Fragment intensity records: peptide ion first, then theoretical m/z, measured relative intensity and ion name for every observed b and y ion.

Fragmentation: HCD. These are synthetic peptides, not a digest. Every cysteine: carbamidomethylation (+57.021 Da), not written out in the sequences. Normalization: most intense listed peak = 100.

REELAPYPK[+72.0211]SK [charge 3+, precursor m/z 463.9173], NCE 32
[
147.1128:20 (y1)
208.1004:1 (b3(2+))
234.1448:12 (y2)
264.6425:1 (b4(2+))
266.1605:6 (y4(2+))
286.1510:5 (b2)
300.1610:2 (b5(2+))
347.6921:1 (y5(2+))
396.2185:14 (y6(2+))
415.1936:26 (b3)
434.2609:13 (y3)
528.2776:54 (b4)
531.3137:100 (y4)
599.3148:92 (b5)
622.3195:2 (b10(2+))
694.3770:13 (y5)
696.3675:4 (b6)
791.4298:26 (y6)
859.4308:2 (b7)
862.4669:1 (y7)
]

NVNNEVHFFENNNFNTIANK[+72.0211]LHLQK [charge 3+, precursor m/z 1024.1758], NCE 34
[
147.1128:57 (y1)
214.1186:44 (b2)
275.1714:13 (y2)
328.1616:10 (b3)
388.2554:20 (y3)
525.3143:50 (y4)
571.2471:21 (b5)
638.3984:23 (y5)
670.3155:10 (b6)
729.8235:10 (b12(2+))
807.3744:24 (b7)
838.5145:19 (y6)
952.5574:37 (y7)
954.4428:26 (b8)
1023.5945:100 (y8)
1101.5112:22 (b9)
1136.6786:40 (y9)
1230.5538:16 (b10)
1237.7263:29 (y10)
1344.5967:16 (b11)
1351.7692:28 (y11)
]

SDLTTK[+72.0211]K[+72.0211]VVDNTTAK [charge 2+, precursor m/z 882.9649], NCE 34
[
147.1128:20 (y1)
203.0663:28 (b2)
218.1499:27 (y2)
316.1503:28 (b3)
319.1976:30 (y3)
417.1980:17 (b4)
420.2453:16 (y4)
518.2457:8 (b5)
534.2882:44 (y5)
649.3151:74 (y6)
748.3835:89 (y7)
847.4520:100 (y8)
1047.5681:94 (y9)
1247.6842:37 (y10)
1348.7318:38 (y11)
1449.7795:14 (y12)
]